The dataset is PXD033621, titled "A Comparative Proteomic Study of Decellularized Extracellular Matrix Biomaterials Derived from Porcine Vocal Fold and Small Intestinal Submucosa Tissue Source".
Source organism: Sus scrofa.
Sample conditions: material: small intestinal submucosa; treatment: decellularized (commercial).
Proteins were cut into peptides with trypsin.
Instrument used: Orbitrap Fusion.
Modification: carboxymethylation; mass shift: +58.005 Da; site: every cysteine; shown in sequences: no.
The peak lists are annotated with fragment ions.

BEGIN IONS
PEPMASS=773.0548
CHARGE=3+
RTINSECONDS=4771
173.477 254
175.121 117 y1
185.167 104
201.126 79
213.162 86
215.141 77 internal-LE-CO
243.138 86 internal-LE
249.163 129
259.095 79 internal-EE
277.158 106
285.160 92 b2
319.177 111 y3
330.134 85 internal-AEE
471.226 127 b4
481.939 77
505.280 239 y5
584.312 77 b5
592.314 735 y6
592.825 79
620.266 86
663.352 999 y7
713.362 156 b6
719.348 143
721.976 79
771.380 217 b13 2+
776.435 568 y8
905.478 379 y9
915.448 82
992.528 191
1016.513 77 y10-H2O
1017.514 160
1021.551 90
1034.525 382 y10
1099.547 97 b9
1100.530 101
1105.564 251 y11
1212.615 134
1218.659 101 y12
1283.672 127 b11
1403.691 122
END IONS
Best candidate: [+27.9949]-KQADLEKEELAEELASSVSGR (0.70); else K[+27.9949]QADLEKEELAEELASSVSGR (0.20)